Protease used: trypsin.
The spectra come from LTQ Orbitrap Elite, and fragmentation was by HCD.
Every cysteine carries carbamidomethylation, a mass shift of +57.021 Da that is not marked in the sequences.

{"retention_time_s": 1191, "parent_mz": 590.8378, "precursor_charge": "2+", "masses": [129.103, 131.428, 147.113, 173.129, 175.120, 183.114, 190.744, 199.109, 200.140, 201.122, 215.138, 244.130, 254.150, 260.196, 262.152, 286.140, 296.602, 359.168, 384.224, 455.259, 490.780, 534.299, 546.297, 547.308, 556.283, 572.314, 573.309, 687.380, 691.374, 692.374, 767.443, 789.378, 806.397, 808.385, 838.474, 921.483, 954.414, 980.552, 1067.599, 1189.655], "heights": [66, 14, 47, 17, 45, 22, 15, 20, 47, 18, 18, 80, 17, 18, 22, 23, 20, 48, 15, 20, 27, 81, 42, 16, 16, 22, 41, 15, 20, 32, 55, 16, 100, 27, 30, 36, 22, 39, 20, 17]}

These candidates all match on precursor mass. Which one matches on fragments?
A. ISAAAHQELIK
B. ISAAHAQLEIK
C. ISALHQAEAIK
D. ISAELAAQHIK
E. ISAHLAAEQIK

ISAAAHQELIK, choice A.

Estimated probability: 99%
Annotated peaks:
129.103	y1-18
147.113	y1
173.129	a2
183.114	b2-18
201.122	b2
254.150	b3-18
260.196	y2
384.224	y6^2
455.259	y8^2
490.780	y9^2
534.299	y10^2
767.443	y6
808.385	b8
838.474	y7
921.483	b9
980.552	y9
1067.599	y10